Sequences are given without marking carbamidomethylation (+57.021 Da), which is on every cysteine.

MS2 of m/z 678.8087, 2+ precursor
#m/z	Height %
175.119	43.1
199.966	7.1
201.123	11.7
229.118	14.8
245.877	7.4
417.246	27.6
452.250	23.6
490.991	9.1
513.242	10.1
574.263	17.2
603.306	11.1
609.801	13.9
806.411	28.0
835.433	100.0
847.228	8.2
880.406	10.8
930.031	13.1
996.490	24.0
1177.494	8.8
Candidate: VETM[Oxidation]NYADIER 0.99
Molecular formula: C56H89N15O22S | Intensity explained: 31% | Species: Mus musculus | Precursor neutral mass: 1355.603 Da
Peak assignments:
175.119 → y1
417.246 → y3
603.306 → y5
880.406 → y7
229.118 → b2
201.123 → a2

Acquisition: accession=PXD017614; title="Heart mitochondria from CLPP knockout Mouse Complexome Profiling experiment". Source organism: Mus musculus. Conditions of this sample: material: heart mitochondria; extract: digitonin, BN-PAGE gel slices. The proteins had been digested by trypsin. What were the spectra measured on? Q Exactive. These are deconvoluted peaks, so an ion of higher charge, the precursor included, can appear at its 1+ m/z.